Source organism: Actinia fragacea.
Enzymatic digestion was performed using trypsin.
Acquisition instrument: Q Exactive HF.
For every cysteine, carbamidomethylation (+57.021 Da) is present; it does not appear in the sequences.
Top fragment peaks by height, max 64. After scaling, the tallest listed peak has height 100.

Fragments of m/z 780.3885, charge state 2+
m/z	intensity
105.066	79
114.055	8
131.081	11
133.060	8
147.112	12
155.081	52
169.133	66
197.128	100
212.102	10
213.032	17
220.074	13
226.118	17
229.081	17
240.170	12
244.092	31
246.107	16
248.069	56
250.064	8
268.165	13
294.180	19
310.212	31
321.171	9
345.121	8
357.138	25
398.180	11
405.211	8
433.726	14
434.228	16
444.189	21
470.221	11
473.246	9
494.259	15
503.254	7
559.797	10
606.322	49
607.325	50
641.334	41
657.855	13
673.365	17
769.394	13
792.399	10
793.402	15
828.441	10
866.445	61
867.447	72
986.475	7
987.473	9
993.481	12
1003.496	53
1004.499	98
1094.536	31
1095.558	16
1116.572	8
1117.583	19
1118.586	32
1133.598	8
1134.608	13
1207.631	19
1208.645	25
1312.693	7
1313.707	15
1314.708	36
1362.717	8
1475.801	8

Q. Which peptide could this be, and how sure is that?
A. SCPVLPNWPFNTK, 99%

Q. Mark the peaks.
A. 147.112 y1; 606.322 y5; 792.399 y6; 1003.496 y8; 1116.572 y9; 1312.693 y11; 248.069 b2; 345.121 b3; 444.189 b4; 986.475 y8-NH3; 220.074 a2; 987.473 y8-NH3+i

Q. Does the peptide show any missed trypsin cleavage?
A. No, none.

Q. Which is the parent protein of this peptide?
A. Uncharacterized protein LOC116290938 (LOC116290938, A0A6P8HMQ5, Actinia tenebrosa), residues 93 to 105 (not unique: other genes encoding it, 1).